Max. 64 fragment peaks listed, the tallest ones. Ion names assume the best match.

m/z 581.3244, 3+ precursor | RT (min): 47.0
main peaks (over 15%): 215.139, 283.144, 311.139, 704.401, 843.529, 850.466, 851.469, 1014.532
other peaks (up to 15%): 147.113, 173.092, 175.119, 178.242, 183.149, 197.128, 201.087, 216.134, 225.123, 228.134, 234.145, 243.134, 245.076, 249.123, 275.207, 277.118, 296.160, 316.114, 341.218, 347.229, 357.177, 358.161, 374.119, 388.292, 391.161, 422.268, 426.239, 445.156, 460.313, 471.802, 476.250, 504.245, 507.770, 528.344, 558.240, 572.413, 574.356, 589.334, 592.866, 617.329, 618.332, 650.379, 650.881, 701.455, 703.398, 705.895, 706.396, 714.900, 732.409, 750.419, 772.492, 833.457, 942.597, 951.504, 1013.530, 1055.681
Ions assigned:
y1 +K: 147.113
y2 +K: 275.207
y3 +L: 388.292
y5 +AL: 572.413
y6 +E: 701.455
y7 +A: 772.492
y8 +A: 843.529
y8^2+: 422.268
y9 +V: 942.597
y9^2+: 471.802
y10 +L: 1055.681
y10^2+: 528.344
y11^2+ +E: 592.866
y12^2+ +D: 650.379
y13^2+ +E: 714.900
y14^2+ +A: 750.419
b2 +EI: 243.134
b5 +AED: 558.240
y13-H2O^2+: 705.895
b2-H2O: 225.123
b3-H2O: 296.160
a2: 215.139
internal AED: 316.114
internal DEL: 358.161
internal EDE: 374.119
internal AEDE: 445.156
y12^2+ isotope: 650.881
y13-H2O^2+ isotope: 706.396
Peptide candidates:
  EIAEDELVAAEALLKK (0.99)
Modifications: none
Molecular formula: C77H132N18O27
Mass error: +0.3 ppm
Matched intensity: 26%
Protein: Laminin subunit alpha-2 (LAMA2, P24043)
Stretches of unproven order: E1-I2, A12-L13
Probable second peptide in the scan: FYFENLLSK (2+, m/z 580.80): y2 234.145, b2 311.139, y3 347.229, y4 460.313, y5 574.356, y6 703.398, y7 850.466, y8 1013.530

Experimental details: The sample comes from Homo sapiens. Sarkosyl fractionation of cortex; soluble tau immunoprecipitated (HJ8.7), insoluble pellet urea-solubilised; trypsin digestion; nanoLC C18, Orbitrap Fusion Lumos, DDA HCD for PTMs and SureQuant PRM with AQUA peptides for isoforms. The digestion used trypsin. Fragment spectra were generated by HCD and measured on Orbitrap Fusion Lumos.